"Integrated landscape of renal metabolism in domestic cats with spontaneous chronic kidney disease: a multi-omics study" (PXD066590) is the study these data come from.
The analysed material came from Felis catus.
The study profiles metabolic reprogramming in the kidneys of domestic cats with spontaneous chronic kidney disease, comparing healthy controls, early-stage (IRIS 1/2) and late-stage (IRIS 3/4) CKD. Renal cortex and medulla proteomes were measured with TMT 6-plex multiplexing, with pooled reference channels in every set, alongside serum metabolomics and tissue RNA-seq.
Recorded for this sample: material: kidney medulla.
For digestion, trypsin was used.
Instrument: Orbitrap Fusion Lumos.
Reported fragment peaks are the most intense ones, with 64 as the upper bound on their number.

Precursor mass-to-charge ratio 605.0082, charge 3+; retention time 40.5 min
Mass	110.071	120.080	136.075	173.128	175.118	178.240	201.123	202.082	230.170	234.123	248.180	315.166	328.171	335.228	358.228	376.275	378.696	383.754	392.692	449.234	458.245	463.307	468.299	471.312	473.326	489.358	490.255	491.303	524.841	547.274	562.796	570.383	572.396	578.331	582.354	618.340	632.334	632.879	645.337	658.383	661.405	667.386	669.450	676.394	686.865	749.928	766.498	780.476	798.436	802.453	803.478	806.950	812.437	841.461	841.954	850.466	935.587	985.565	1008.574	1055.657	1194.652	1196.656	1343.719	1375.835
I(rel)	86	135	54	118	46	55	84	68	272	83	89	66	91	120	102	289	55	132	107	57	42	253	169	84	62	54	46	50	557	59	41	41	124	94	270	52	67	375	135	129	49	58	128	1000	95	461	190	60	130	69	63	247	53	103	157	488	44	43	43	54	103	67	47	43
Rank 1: ISNFSTDIK(tmt)DSK(tmt) (confidence 99%)
Mass error: -0.4 ppm
Intensity explained: 64%
Bonds covered: 11 of 11
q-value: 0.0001
Source protein: Lymphocyte cytosolic protein 1 (LCP1, A0ABI7ZKA3)
Taxon: Felis catus
Precursor neutral mass: 1812.003 Da
Order not fixed by the main ion series: none
Fragment annotation: 120.08 is imm. F | 173.13 is a2 | 201.12 is b2 | 202.08 is int. SN | 230.17 is tag ion | 315.17 is b3 | 376.28 is y1 | 463.31 is y2 | 468.30 is y4++ | 524.84 is y5++ | 578.33 is y3 | 582.35 is y6++ | 618.34 is b9++ | 632.88 is y7++ | 667.39 is y8-H2O++ | 676.39 is y8++ | 749.93 is y9++ | 798.44 is y10-NH3++ | 806.95 is y10++ | 841.46 is y11-H2O++ | 841.95 is y11-NH3++ | 850.47 is y11++ | 935.59 is y4